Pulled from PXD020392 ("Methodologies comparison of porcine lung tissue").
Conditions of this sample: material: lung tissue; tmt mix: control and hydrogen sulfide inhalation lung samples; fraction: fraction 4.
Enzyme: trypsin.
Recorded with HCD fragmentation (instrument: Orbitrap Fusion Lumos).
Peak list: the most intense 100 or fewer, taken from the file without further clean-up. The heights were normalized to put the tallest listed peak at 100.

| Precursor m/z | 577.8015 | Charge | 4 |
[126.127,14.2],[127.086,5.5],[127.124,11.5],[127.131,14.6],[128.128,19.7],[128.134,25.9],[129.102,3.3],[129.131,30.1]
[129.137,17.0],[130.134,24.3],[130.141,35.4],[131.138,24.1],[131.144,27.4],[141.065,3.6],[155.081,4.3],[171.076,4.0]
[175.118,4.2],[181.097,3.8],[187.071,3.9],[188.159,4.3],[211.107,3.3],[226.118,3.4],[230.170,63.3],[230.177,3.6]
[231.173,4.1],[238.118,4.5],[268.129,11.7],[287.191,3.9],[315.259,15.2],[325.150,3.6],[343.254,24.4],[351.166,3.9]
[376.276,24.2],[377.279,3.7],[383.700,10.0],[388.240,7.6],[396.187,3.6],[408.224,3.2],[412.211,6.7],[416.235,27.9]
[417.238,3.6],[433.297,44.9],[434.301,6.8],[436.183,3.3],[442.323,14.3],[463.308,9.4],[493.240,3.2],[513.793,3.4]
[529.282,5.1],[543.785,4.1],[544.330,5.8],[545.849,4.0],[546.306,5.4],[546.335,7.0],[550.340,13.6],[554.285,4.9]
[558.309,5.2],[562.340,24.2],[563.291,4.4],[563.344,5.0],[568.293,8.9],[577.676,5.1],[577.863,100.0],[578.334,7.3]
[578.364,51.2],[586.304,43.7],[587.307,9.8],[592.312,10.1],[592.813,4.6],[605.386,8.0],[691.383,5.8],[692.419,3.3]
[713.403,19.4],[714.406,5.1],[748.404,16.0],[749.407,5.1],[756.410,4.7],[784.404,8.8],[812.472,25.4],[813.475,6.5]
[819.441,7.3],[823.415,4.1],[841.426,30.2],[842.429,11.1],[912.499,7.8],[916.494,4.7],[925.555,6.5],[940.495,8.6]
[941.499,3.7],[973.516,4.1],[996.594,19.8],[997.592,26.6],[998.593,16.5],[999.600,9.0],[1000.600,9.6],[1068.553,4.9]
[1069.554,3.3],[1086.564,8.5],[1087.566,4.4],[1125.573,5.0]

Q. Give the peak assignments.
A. 230.170 whole tag | 433.297 y2+ | 586.304 b4+ | 130.141 reporter ion | 841.426 b7+ | 129.131 reporter ion | 416.235 b2+ | 131.144 reporter ion | 128.134 reporter ion | 130.134 reporter ion | 376.276 y1+ | 562.340 y3+ | 131.138 reporter ion | 128.128 reporter ion | 129.137 reporter ion | 748.404 y5+ | 127.131 reporter ion | 126.127 reporter ion | 268.129 int. P(ox)GP | 127.124 reporter ion | 842.429 b7+ isotope | 592.312 y10++ | 587.307 b4+ isotope | 568.293 b4-H2O+ | 784.404 b6+ | 940.495 b8+ | 1086.564 y9+ | 912.499 a8+ | 388.240 a2+ | 819.441 y6+ | 434.301 y2+ isotope | 691.383 y4+ | 544.330 y3-H2O+ | 127.086 int. GP-CO | 558.309 a4+ | 749.407 y5+ isotope | 529.282 b3+ | 563.344 y3+ isotope | 1125.573 b10+ | 1068.553 b9+ | 916.494 y7+ | 756.410 a6+ | 592.813 y10++ isotope | 1087.566 y9+ isotope | 155.081 int. GP | 543.785 y9++ | 823.415 b7-H2O+ | 231.173 whole tag isotope | 973.516 y8+ | 171.076 int. P(ox)G | 187.071 int. GE | 287.191 b1+ | 377.279 y1+ isotope | 941.499 b8+ isotope | 417.238 b2+ isotope | 325.150 int. GPP(ox)G | 396.187 int. QGPP(ox) | 226.118 int. GPA | 1069.554 b9+ isotope | 211.107 int. PP(ox) | 493.240 int. PP(ox)GPAG

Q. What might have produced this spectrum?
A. (tmt)-GEP(ox)GPTGVQGPP(ox)GPAGEEGK(tmt)
Chance of being right: 90%

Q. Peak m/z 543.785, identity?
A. The ion observed at m/z 543.785 is y9++. It represents the last 9 residues (PGPAGEEGK), charge 2+.

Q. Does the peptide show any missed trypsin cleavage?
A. Missed cleavages: none.

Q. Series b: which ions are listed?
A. b1, b2, b3, b4, b6, b7, b8, b9 and b10.